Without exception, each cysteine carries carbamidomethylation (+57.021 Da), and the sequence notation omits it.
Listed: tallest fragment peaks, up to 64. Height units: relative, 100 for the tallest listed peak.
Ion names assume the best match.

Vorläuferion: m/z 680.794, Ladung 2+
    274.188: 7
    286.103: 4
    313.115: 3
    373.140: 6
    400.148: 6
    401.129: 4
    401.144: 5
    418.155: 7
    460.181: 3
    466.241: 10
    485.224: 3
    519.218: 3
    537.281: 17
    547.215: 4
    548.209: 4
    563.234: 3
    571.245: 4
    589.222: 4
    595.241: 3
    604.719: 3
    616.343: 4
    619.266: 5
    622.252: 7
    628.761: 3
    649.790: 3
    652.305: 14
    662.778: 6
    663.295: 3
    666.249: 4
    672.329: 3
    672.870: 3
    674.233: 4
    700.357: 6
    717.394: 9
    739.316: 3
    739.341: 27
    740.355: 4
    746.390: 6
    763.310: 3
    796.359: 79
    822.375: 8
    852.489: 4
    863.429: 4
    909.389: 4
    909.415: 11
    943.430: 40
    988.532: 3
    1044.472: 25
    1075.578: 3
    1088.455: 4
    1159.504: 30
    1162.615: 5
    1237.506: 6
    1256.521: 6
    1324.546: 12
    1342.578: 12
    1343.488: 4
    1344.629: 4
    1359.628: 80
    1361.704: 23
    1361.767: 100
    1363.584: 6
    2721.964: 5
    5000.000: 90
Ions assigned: y3 at 466.24, y4 at 537.28, y5 at 652.31, y6 at 739.34, y7 at 796.36, y8 at 943.43, y9 at 1044.47, y10 at 1159.50, b4 at 418.16, b6 at 622.25, y10-H2O++ at 571.25, b4-H2O at 400.15, b4-NH3 at 401.13, b5-H2O at 547.22, b5-NH3 at 548.21
Rank 1: NSDTFGSDAYQR (0.99)
Calculated monoisotopic mass: 1359.5691 Da
Matched intensity: 35%
Backbone bonds with an ion: 8 of 11
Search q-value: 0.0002

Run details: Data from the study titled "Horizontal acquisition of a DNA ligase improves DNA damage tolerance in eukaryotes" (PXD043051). The sample was prepared from Adineta vaga. Recorded for this sample: material: whole animal soluble protein extract. Peptides were generated by digestion with trypsin. The data come from timsTOF Pro.